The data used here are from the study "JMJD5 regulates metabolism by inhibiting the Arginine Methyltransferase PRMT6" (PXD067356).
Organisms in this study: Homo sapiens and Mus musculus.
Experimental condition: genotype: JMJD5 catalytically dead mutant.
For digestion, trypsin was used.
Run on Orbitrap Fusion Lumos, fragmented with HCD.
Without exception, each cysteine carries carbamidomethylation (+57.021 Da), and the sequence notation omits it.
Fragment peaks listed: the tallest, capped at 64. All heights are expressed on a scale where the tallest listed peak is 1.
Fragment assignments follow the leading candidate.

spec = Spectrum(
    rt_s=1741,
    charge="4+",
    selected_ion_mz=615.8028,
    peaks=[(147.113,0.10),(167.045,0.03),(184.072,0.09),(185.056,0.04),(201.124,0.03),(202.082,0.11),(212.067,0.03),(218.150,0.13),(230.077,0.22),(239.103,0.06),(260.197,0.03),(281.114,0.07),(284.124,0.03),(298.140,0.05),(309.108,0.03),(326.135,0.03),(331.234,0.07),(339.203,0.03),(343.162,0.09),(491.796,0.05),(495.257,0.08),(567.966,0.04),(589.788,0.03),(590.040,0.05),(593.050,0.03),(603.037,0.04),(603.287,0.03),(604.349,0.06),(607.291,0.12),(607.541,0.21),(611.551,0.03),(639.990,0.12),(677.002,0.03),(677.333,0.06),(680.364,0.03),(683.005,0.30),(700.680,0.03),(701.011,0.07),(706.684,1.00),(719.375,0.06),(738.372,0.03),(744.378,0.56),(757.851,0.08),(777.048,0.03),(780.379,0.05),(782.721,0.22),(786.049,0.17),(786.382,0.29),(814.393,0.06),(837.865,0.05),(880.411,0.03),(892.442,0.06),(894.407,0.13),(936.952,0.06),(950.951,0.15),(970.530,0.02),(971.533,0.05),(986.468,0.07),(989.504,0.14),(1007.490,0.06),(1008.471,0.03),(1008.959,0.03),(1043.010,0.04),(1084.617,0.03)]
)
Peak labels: y1 147.11, y2-NH3 201.12, a2 202.08, b2-H2O 212.07, y2 218.15, b2 230.08, b3-NH3 326.14, y3 331.23, b3 343.16, y15 3+ 567.97, y5 604.35, prec-NH3 4+ 611.55, y17 3+ 639.99, y18 3+ 683.01, y19 3+ 706.68, y6 719.38, y20 3+ 744.38, y21 3+ 782.72
Ranking: {"NDLAETDRGNRLANNSDCILAK": "99%"}
Chemical formula: C98H166N34O38S; Monoisotopic mass: 2459.1823 Da; Error: -0.1 ppm; Cleavages seen: 11 of 21; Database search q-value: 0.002; Stretches of unproven order: T6-D7, R8-S16, C18-I19